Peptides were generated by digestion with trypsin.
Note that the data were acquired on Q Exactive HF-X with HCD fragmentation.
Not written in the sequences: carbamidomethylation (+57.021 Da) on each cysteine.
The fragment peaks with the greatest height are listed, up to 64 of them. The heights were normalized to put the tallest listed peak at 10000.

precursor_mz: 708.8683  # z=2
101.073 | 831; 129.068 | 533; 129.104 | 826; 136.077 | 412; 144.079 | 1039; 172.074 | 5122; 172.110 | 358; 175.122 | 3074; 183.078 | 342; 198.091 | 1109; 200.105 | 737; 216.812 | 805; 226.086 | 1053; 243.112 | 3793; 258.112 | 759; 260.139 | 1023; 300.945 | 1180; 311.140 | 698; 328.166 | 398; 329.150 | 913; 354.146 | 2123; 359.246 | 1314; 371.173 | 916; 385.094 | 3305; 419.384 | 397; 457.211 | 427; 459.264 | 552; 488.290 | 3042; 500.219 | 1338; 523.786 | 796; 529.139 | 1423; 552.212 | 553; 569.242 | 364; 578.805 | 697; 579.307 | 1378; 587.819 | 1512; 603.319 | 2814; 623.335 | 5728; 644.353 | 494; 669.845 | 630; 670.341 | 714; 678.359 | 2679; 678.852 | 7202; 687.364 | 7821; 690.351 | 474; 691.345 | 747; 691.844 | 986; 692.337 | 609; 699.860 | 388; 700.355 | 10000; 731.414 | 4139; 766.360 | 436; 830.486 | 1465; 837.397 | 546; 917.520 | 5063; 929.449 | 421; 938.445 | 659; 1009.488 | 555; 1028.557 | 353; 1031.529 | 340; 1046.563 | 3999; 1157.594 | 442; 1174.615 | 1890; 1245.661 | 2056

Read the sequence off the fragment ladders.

Precursor record: m/z 708.8683 | charge 2+ | neutral mass 1415.722 Da.

In the y series, reading runs from the C-terminus and begins at water plus a proton (19.018):
y1 175.122: +156.104 = R
y3 359.246: +184.124 = possibly A + L/I
y4 488.290: +129.044 = E
y5 603.319: +115.029 = D
y6 731.414: +128.095 = K
y7 830.486: +99.072 = V
y8 917.520: +87.034 = S
y9 1046.563: +129.043 = E
y10 1174.615: +128.052 = Q
y11 1245.661: +71.046 = A
Difference between MH+ and the last y ion: 171.07 = possibly G + N

b series from the N-terminal end, starting value H+ (1.007):
b? 172.074: +171.067 = possibly G + N
b? 243.112: +71.038 = A
b? 371.173: +128.061 = Q
b? 500.219: +129.046 = E
b? 929.449: +429.230 = an open gap

These steps get as far as [171.067 Da]AQESVKDE[184.124 Da]R, leaving the gaps open.

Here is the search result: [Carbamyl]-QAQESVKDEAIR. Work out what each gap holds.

171.067 Da is [Carbamyl]-Q, whose residues add up to 171.064.
184.124 Da is AI, whose residues add up to 184.121.
The peptide's calculated mass is 1415.700 Da.

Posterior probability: 90%
Peaks accounted for:
ion	m/z
imm(Q)	101.073
a1	144.079
b1	172.074
internal AQ-CO	172.110
y1	175.122
internal AQ	200.105
b2-NH3	226.086
b2	243.112
internal QE	258.112
internal AQE-H2O	311.140
internal AQE	329.150
b3-NH3	354.146
y3	359.246
b3	371.173
y8^2	459.264
y4	488.290
b4	500.219
y9^2	523.786
b5-H2O	569.242
y10-H2O^2	578.805
y10-NH3^2	579.307
y10^2	587.819
y5	603.319
y11^2	623.335
parent-H2O^2	699.860
parent-NH3^2	700.355
y6	731.414
y7	830.486
y8	917.520
b8	929.449
y9-H2O	1028.557
y9	1046.563
y10-NH3	1157.594
y10	1174.615
y11	1245.661